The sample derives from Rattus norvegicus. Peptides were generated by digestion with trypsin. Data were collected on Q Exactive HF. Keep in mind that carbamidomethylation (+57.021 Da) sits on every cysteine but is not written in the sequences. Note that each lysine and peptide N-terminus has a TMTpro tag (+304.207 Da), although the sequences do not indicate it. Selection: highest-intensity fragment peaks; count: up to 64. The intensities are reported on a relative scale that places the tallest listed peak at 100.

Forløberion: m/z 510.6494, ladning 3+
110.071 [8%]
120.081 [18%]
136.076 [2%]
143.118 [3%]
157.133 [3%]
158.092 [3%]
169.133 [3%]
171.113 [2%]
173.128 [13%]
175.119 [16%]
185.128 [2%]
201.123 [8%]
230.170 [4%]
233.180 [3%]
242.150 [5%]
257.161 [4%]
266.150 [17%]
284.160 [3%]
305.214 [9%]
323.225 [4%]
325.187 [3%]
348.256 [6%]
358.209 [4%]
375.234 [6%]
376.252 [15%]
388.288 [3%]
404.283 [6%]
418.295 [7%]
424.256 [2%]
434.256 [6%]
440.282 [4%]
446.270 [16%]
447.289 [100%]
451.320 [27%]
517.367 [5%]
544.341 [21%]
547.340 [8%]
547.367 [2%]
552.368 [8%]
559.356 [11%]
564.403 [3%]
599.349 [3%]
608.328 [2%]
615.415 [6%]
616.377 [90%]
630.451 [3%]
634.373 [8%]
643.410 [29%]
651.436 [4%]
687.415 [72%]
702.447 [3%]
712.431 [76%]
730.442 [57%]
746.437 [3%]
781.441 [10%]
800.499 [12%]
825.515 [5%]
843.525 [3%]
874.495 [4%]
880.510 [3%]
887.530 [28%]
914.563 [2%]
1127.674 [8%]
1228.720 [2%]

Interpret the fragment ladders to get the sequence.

For the precursor at m/z 510.6494 in charge state 3+, the neutral mass is 1528.926 Da.

y ions, from the C-terminus, starting at water plus a proton (19.018):
y1 175.119: +156.101 = R
y3 375.234: +200.115 = perhaps L/I + S, or T + V (order unknown)
y4 446.270: +71.036 = A
y5 559.356: +113.086 = L/I
y6 616.377: +57.021 = G
y7 687.415: +71.038 = A
y8 800.499: +113.084 = L/I
y9 887.530: +87.031 = S
Delta (MH+ - last y): 642.40 = a gap, not read here

b series, read from the N-terminus, starting from a proton (1.007):
b1 376.252: +375.245 = A with the terminal +304.21
b2 447.289: +71.037 = A
b3 544.341: +97.052 = P
b4 643.410: +99.069 = V
b5 730.442: +87.032 = S
b6 843.525: +113.083 = L/I
b7 914.563: +71.038 = A

Combined: AAPVSLAGLA{200.115}R. These steps give only the mass of each gap. Leu and Ile weigh the same, so both are written L.

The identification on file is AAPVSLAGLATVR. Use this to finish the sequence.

Gap 200.115 -> TV (200.116)
Its calculated mass is 1528.926 Da, and the precursor gives 1528.926.

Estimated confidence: 99%
Annotated peaks: 447.289 [b2]; 616.377 [y6]; 712.431 [b5-H2O]; 687.415 [y7]; 730.442 [b5]; 643.410 [b4]; 887.530 [y9]; 544.341 [b3]; 266.150 [int(PVS-H2O)]; 446.270 [y4]; 175.119 [y1]; 376.252 [b1]; 173.128 [int(SL-CO)]; 800.499 [y8]; 559.356 [y5]; 305.214 [intact tag]; 201.123 [int(SL)]; 375.234 [y3]; 348.256 [a1]; 615.415 [a4]; 825.515 [b6-H2O]; 242.150 [int(LAG)]; 257.161 [y2-NH3]; 358.209 [y3-NH3]; 702.447 [a5]; 158.092 [y1-NH3]; 284.160 [int(PVS)]; 599.349 [y6-NH3]; 143.118 [int(GL-CO)]; 843.525 [b6]; 157.133 [int(LA-CO)]; 914.563 [b7]; 185.128 [int(LA)]; 171.113 [int(GL)]